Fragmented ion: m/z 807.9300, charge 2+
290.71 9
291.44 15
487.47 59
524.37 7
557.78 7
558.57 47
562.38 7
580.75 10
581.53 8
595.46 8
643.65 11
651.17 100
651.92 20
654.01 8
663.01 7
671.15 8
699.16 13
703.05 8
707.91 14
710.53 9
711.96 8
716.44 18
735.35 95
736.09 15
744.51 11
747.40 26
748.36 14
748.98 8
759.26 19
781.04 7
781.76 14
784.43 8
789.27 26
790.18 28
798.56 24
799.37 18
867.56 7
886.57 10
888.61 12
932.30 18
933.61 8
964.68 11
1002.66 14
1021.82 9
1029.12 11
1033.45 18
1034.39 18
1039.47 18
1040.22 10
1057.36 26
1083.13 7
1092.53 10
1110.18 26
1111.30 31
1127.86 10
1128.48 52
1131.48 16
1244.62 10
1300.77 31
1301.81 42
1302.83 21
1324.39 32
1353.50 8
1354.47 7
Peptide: TVAVIENGSWAPVSGK - 0.99
Calculated mass: 1613.8413 Da; Backbone bonds with an ion: 10 of 15; Protein match: Nitric oxide reductase (fprA, A0A136WBA7); Residues: 339-354; Species: Anaerotignum neopropionicum; Neutral mass: 1613.845 Da; Order not fixed by the main ion series: T1-V2, A3-V4, P12-V13, S14-K16
Ions assigned: 487.47 (y5), 558.57 (y6), 744.51 (y7), 888.61 (y9), 1002.66 (y10), 1131.48 (y11), 1244.62 (y12), 707.91 (y14++), 784.43 (b8), 1057.36 (b10), 1128.48 (b11), 1324.39 (b13), 595.46 (b6-H2O), 1039.47 (b10-H2O)

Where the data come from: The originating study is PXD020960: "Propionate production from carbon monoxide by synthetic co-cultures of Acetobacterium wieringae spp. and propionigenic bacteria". Organisms in this study: Acetobacterium wieringae and Anaerotignum neopropionicum DSM 3847. Sample details: strain: Acetobacterium wieringae strain JM + Anaerotignum neopropionicum DSM 3847; material: cell pellet; treatment: carbon monoxide with 20 mM acetate; medium: basal medium with 1 mM formate, 0.1 g/L yeast extract, 20 mM acetate, CO/N2/CO2 (50:30:20) headspace; time: day 15; extract: SDS lysate, in-gel trypsin digest; fraction: gel slice 1. Protein cleavage by trypsin. Mass spectrometer LTQ Orbitrap, fragmentation CID. Fragment m/z values are accurate only to about 0.5.